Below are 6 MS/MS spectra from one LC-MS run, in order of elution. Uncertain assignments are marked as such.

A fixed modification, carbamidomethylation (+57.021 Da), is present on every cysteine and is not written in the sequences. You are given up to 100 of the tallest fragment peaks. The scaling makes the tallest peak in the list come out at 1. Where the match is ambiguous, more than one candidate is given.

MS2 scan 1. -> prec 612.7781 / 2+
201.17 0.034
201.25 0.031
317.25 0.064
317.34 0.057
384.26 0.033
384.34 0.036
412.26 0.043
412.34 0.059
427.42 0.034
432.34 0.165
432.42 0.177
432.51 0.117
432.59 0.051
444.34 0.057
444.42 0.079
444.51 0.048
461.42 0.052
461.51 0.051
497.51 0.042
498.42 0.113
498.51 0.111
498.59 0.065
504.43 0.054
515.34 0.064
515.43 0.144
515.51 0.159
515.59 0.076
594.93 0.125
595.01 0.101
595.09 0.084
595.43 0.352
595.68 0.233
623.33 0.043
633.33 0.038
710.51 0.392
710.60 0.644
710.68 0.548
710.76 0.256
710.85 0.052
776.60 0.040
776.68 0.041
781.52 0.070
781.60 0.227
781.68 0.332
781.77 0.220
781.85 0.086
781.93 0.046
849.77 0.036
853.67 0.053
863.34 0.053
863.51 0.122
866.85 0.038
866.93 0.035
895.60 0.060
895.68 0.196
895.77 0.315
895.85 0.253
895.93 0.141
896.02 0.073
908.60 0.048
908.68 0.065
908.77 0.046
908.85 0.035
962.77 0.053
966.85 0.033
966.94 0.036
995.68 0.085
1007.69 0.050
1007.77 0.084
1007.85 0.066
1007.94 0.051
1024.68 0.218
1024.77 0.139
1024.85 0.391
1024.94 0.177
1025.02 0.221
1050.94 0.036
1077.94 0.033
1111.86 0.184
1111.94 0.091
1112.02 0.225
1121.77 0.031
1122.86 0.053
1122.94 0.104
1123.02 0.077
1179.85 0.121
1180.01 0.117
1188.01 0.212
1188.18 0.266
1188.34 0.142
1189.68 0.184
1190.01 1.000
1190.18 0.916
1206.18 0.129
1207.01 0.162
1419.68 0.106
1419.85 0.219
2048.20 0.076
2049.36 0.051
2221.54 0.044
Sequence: LSENADYDAAR (90%)
From protein: Transcription elongation factor GreA (greA, Q6MTU9)
Peptide ends: one end was not made by the enzyme
Annotation: 317.34 (y(3)), 432.42 (y(4)), 595.43 (y(5)), 710.60 (y(6)), 781.68 (y(7)), 895.77 (y(8)), 1024.85 (y(9)), 1111.86 (y(10)), 444.42 (b(4)), 515.51 (b(5)), 908.68 (b(8)), 1007.77 (y(9)-NH3), 427.42 (b(4)-NH3), 497.51 (b(5)-H2O), 498.42 (b(5)-NH3), 776.68 (b(7)-NH3), 962.77 (b(9)-NH3)

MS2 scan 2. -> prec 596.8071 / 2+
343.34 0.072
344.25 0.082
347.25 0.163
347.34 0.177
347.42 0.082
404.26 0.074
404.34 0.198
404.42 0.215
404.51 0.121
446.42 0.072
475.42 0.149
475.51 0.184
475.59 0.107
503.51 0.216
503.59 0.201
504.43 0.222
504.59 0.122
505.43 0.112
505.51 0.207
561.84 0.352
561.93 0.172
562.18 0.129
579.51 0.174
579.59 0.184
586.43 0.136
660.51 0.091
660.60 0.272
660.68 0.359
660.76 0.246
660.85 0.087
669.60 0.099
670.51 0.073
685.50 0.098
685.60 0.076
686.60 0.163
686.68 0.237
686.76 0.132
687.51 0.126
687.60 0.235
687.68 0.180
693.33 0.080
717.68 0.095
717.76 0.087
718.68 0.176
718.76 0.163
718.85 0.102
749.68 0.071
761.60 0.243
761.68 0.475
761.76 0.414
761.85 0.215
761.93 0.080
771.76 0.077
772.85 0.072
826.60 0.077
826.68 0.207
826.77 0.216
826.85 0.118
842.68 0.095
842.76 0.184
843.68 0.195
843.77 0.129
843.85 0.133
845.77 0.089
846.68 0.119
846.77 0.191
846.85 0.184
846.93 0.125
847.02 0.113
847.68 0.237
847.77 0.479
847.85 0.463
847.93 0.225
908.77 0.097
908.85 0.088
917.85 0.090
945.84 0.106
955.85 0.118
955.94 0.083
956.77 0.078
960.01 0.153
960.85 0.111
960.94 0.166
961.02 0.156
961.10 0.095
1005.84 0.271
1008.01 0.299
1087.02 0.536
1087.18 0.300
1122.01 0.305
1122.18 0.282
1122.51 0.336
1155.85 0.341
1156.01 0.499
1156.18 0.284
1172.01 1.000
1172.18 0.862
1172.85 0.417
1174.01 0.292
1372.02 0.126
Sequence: IGGGFTGQAGATR (50%); something unlisted (50%)
Annotation: 347.34 (y(3)), 404.42 (y(4)), 475.51 (y(5)), 660.68 (y(7)), 761.68 (y(8)), 908.77 (y(9)), 718.68 (b(8)), 846.77 (b(10)), 917.85 (b(11)), 771.76 (b(9)-H2O)

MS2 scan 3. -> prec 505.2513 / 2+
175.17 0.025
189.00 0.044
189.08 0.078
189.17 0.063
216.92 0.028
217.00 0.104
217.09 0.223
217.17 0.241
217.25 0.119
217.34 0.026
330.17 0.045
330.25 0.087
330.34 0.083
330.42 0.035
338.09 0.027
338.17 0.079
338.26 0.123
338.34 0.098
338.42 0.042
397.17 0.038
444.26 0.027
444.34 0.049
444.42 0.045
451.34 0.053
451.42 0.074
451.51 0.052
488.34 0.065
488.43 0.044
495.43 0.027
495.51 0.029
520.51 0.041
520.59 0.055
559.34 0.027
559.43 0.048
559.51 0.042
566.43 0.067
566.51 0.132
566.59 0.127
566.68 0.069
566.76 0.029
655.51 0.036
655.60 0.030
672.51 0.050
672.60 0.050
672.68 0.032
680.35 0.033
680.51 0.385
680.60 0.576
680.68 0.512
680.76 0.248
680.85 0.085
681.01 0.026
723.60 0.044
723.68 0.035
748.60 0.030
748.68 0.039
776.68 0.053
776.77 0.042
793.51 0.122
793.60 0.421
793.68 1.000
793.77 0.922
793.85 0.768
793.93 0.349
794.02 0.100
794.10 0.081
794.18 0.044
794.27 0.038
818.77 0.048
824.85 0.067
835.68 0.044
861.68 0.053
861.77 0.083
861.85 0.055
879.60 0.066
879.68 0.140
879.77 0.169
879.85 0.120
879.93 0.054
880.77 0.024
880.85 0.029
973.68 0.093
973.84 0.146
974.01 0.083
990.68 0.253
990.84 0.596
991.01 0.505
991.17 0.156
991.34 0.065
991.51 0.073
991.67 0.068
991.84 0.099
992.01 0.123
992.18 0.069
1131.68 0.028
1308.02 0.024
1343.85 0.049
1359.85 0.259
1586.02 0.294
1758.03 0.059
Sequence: SEINDLYR (80%); something unlisted (20%)
Annotation: 175.17 (y(1)), 338.26 (y(2)), 451.42 (y(3)), 566.51 (y(4)), 680.60 (y(5)), 793.68 (y(6)), 217.17 (b(2)), 330.25 (b(3)), 444.34 (b(4)), 559.43 (b(5)), 672.51 (b(6)), 835.68 (b(7)), 776.68 (y(6)-NH3), 655.51 (b(6)-NH3), 189.17 (a(2))

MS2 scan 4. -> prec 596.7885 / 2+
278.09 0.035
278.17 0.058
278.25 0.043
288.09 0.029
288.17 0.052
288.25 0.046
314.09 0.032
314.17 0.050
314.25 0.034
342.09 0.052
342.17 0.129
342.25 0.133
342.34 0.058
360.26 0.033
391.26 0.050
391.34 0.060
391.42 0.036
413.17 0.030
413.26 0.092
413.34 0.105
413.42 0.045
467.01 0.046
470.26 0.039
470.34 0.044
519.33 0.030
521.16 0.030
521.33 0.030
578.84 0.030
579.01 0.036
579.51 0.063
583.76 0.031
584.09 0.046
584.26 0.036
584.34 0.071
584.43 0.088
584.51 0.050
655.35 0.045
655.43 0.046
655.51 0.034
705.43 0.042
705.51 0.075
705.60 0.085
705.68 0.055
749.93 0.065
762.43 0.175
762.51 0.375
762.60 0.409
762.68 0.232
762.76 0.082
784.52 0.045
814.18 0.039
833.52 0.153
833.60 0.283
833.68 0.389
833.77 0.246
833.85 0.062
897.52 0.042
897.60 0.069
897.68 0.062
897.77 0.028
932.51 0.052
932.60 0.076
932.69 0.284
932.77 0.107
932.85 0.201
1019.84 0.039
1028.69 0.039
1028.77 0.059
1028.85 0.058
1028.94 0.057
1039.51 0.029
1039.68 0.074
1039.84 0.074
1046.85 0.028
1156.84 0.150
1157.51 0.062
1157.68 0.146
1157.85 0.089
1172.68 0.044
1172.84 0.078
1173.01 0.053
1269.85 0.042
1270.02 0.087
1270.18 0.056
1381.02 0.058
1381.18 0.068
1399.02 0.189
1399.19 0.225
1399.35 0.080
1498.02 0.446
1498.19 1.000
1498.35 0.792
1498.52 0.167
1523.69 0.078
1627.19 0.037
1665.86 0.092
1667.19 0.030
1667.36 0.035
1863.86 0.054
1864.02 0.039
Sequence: EMVAGNAEIMK (90%)
From protein: L-lactate dehydrogenase (ldh, P62054)
Peptide ends: one end was not made by the enzyme
Annotation: 278.17 (y(2)), 391.34 (y(3)), 705.60 (y(6)), 762.60 (y(7)), 833.68 (y(8)), 932.69 (y(9)), 467.01 (y(9) 2+), 360.26 (b(3)), 342.25 (b(3)-H2O), 413.34 (b(4)-H2O), 470.34 (b(5)-H2O), 584.43 (b(6)-H2O), 655.43 (b(7)-H2O), 784.52 (b(8)-H2O), 897.60 (b(9)-H2O), 1028.77 (b(10)-H2O)

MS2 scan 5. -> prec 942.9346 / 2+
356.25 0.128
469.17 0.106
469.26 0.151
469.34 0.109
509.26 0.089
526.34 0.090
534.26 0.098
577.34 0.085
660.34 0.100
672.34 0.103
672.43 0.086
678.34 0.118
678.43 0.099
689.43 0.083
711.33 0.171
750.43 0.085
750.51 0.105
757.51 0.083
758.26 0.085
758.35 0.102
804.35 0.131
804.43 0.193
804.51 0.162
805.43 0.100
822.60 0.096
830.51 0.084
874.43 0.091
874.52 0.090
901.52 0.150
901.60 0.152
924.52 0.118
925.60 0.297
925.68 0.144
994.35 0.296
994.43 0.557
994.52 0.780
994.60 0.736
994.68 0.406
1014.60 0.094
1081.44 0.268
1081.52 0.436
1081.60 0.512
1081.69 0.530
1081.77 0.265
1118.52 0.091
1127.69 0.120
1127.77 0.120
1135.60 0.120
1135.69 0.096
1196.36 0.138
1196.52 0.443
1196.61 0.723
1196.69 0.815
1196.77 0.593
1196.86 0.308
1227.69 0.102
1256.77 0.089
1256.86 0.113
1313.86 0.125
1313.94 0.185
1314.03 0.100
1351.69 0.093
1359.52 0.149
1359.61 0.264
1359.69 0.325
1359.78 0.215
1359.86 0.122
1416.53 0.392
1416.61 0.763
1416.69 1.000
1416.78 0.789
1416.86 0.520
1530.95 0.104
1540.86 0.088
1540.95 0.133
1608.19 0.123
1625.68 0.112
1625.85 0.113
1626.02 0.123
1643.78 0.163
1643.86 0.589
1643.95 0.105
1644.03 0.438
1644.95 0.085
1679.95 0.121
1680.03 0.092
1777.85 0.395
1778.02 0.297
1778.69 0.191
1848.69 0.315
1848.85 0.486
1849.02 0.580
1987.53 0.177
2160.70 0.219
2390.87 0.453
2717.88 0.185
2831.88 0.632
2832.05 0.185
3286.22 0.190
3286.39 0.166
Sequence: LQNLGYDSPFSEEETR (90%)
From protein: ribonucleoside-diphosphate reductase (nrdF, A0AAE2EI34)
Peptide ends: one end was not made by the enzyme
Annotation: 534.26 (y(4)), 750.51 (y(6)), 994.52 (y(8)), 1081.69 (y(9)), 1196.69 (y(10)), 1359.69 (y(11)), 1416.69 (y(12)), 1643.86 (y(14)), 822.60 (y(14) 2+), 356.25 (b(3)), 469.26 (b(4)), 526.34 (b(5)), 689.43 (b(6)), 804.43 (b(7)), 1135.60 (b(10)), 1351.69 (b(12)), 1625.85 (y(14)-H2O), 509.26 (b(5)-NH3), 672.34 (b(6)-NH3), 874.43 (b(8)-NH3), 1118.52 (b(10)-NH3)

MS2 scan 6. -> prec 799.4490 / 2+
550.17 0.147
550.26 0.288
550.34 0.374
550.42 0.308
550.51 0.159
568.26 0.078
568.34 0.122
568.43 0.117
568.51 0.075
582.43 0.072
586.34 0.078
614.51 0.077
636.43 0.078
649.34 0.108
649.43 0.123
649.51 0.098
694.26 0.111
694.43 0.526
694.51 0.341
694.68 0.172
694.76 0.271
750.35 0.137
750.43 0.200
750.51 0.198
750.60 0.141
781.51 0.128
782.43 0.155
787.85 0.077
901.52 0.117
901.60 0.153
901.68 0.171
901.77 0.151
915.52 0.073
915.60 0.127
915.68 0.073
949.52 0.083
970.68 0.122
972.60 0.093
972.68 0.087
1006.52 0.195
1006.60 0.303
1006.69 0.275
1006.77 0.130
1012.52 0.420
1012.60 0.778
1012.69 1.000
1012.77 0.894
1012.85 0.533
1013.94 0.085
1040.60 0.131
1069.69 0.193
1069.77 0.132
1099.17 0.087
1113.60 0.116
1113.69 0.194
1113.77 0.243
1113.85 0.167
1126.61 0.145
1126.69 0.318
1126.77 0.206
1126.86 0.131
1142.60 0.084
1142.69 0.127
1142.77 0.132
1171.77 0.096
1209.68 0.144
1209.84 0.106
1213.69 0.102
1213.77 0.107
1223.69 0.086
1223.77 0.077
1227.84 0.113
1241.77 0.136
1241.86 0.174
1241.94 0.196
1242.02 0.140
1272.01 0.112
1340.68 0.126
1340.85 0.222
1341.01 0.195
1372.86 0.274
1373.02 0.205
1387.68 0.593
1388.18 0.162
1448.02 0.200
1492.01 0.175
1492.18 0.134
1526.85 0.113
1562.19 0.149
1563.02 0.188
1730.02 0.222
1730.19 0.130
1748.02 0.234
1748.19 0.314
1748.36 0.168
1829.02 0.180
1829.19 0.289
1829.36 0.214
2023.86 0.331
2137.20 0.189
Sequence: ASVVGATPVSNDLIVR (80%); something unlisted (20%)
Annotation: 915.60 (y(8)), 1012.69 (y(9)), 1113.77 (y(10)), 1241.94 (y(12)), 1340.85 (y(13)), 1526.85 (y(15)), 586.34 (b(7)), 782.43 (b(9)), 1223.69 (y(12)-H2O), 568.34 (b(7)-H2O)

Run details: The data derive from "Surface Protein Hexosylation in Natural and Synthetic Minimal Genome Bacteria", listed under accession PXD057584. Organisms in this study: Mycoplasmoides genitalium G37 and Mycoplasma mycoides subsp. capri str. GM12. Recorded for this sample: strain: JCVI-Syn3A; material: membrane-enriched cell fraction; genotype: synthetic minimal genome; medium: SP4 medium with 3 mg/mL maltose; time: stationary phase; extract: trypsin/Lys-C digest, C18 cleanup. The digesting enzyme was trypsin. The mass spectrometer used for acquisition was LTQ Orbitrap Velos Pro. Fragment masses are of low resolution, good to about 0.5 m/z.